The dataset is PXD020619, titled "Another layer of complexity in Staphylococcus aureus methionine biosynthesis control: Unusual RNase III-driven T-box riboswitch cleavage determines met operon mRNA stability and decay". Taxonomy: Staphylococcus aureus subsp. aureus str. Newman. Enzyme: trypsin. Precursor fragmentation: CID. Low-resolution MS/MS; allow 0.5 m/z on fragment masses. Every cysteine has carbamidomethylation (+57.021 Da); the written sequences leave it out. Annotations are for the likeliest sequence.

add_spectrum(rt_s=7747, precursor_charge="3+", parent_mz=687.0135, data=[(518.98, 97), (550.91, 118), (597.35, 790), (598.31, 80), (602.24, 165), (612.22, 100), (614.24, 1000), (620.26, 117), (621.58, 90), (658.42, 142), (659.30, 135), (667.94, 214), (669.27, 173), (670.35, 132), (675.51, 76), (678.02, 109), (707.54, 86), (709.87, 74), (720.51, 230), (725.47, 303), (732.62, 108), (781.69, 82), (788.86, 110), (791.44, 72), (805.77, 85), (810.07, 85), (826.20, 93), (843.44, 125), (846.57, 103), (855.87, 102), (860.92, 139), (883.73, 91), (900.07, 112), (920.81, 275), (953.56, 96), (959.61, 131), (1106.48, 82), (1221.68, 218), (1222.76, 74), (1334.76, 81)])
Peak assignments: 597.35 (y5), 725.47 (y6), 953.56 (y8), 550.91 (y9^2+), 720.51 (y12^2+), 900.07 (y15^2+), 620.26 (b5), 846.57 (b7), 959.61 (b8), 1106.48 (b9), 1221.68 (b10), 1334.76 (b11), 667.94 (b11^2+), 707.54 (y6-H2O), 602.24 (b5-H2O or b10-H2O^2+), 598.31 (y5 13C), 1222.76 (b10 13C)
Best candidate: FIEETPELFDIQPSLDR[+10.0083]
Estimated confidence: 0.99
Modifications: a heavy SILAC label on R17 | Theoretical neutral mass: 2058.0185 Da | Precursor error: +0.1 ppm | Share of listed intensity explained: 46% | Backbone bonds with an ion: 8 of 16 | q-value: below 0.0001 | Protein: Pyruvate carboxylase (pycA, A0A0H3JRU9) | Species: Staphylococcus aureus